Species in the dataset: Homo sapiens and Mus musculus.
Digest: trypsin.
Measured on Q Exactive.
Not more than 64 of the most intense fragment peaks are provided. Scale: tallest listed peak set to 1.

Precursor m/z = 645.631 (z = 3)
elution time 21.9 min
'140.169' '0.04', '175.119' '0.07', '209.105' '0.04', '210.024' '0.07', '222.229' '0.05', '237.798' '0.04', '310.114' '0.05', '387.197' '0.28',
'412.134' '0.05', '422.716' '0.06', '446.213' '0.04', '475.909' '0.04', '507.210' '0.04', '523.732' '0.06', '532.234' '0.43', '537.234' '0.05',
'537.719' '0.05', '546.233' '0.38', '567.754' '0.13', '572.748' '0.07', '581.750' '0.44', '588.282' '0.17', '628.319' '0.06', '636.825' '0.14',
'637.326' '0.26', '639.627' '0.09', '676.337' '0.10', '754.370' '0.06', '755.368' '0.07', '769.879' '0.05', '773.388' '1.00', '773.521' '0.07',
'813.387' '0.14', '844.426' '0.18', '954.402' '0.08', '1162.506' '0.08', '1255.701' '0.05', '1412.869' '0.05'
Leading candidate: GDHSSREQGHAPGGTSQAR 90%
Calculated monoisotopic mass: 1933.8739 Da | Bonds covered: 8 of 18 | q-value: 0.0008 | Organism: Homo sapiens | Neutral mass: 1933.871 Da | Residues the ladder does not order: G1-D2, S5-G9, G13-A18
Fragment matches: 175.119: y1, 209.105: internal HA, 310.114: b3, 387.197: y8^2+, 422.716: y9^2+, 537.234: b10-H2O^2+, 537.719: b10-NH3^2+, 546.233: b10^2+, 572.748: b11-H2O^2+, 581.750: b11^2+, 588.282: y17^3+, 639.627: p-H2O^3+, 676.337: y7, 769.879: y15^2+, 773.388: y8, 813.387: y16^2+, 844.426: y9, 954.402: b9, 1162.506: b11